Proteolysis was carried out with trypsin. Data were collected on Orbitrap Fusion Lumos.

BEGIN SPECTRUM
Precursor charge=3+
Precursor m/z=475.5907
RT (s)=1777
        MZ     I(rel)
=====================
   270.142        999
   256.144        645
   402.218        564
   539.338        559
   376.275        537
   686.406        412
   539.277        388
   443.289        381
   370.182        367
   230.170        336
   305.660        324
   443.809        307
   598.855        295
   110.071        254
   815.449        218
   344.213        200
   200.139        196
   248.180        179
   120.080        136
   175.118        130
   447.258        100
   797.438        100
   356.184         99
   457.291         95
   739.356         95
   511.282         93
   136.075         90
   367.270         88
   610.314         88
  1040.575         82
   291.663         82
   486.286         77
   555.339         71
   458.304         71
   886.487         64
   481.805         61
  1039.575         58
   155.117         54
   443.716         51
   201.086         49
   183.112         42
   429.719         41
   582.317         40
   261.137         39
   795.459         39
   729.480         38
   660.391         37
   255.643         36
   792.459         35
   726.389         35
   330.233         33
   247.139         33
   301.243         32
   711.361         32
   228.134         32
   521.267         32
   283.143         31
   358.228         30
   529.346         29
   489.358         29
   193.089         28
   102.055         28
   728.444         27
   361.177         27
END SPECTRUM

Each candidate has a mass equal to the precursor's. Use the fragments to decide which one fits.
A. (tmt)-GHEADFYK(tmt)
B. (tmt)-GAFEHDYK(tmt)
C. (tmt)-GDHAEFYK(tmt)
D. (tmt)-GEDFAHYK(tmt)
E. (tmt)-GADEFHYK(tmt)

C.

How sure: 99%
Identified fragments: imm. E 102.055 | imm. H 110.071 | imm. F 120.080 | imm. Y 136.075 | AE internal 201.086 | whole tag 230.170 | b3-H2O 2+ 261.137 | b3 2+ 270.142 | b4 2+ 305.660 | b5-H2O 2+ 361.177 | b5 2+ 370.182 | y1 376.275 | b2 402.218 | b6 2+ 443.716 | a3 511.282 | b3-H2O 521.267 | b3 539.277 | y2 539.338 | a4 582.317 | b4 610.314 | y3 686.406 | a5 711.361 | b5 739.356 | y4-H2O 797.438 | y4 815.449 | y5 886.487